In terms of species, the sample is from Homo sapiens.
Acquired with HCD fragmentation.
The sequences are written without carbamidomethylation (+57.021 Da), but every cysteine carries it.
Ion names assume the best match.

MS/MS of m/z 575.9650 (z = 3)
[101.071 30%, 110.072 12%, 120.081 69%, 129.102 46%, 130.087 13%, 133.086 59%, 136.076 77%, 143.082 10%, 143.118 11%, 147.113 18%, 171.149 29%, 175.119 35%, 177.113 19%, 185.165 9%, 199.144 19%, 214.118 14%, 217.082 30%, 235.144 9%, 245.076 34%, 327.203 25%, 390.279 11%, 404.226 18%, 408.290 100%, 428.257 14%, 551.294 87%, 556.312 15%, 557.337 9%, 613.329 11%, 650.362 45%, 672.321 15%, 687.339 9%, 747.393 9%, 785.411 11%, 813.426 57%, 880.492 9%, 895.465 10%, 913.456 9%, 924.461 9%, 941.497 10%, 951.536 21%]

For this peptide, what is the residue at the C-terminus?
That is arginine (R).

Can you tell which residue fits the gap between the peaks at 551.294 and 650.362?
The match is valine (V): gap 99.068, residue mass 99.068.

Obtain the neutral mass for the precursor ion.
The neutral mass is 1724.873 Da, from (m/z − 1.00728) × 3.

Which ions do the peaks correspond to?
mz,ion
175.119,y1 +R
404.226,y3 +QT
551.294,y4 +F
650.362,y5 +V
813.426,y6 +Y
245.076,b2 +DE
672.321,b6
785.411,b7 +I
913.456,b8 +Q
924.461,y7-NH3
217.082,a2
101.071,immonium Q
120.081,immonium F
136.076,immonium Y

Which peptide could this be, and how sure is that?
DEIKEGIQYVFQTR
Chance of being right: 99%